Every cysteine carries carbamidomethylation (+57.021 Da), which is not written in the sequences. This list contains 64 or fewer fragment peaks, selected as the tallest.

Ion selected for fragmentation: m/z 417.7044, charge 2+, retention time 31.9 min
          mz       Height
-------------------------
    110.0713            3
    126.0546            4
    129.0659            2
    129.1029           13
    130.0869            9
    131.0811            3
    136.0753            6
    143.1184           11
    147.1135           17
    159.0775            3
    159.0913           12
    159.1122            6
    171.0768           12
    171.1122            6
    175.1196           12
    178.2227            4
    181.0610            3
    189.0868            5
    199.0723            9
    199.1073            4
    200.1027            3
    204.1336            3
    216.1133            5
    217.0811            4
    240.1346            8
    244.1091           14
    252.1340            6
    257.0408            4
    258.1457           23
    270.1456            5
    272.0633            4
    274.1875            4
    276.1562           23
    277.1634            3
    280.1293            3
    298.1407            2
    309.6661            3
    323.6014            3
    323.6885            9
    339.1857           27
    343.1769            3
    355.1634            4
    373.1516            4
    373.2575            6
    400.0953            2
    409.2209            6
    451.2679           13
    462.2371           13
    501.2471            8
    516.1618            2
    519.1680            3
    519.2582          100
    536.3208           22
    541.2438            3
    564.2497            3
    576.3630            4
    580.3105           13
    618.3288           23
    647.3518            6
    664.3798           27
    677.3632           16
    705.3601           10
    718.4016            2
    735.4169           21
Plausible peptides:
  ESVGWEK 99%
Calculated mass: 833.3919 Da; Share of listed intensity explained: 50%; Protein: DNA segment, Chr 17, human D6S56E 5 (D17H6S56E-5, A0ABJ3HKP8); Residues: 242-248; Order not shown by the fragments: none
Peaks accounted for: y1 at 147.1135; y2 at 276.1562; y3 at 462.2371; y4 at 519.2582; y5 at 618.3288; y5++ at 309.6661; y6 at 705.3601; b2 at 217.0811; y1-H2O at 129.1029; y1-NH3 at 130.0869; y2-H2O at 258.1457; y4-H2O at 501.2471; b2-H2O at 199.0723; b3-H2O at 298.1407; b4-H2O at 355.1634; b5-H2O at 541.2438; a2 at 189.0868; internal GW-CO at 216.1133; internal GW at 244.1091; internal VGW at 343.1769; internal GWE at 373.1516; W immonium at 159.0913

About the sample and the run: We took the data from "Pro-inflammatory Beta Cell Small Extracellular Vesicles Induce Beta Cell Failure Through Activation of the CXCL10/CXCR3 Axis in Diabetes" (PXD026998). Material from Mus musculus was analysed. Sample details: strain: MIN6; material: small extracellular vesicles from beta cells. Proteolysis was carried out with trypsin. The fragmentation method was HCD, and the measurements were made on Orbitrap Fusion Lumos.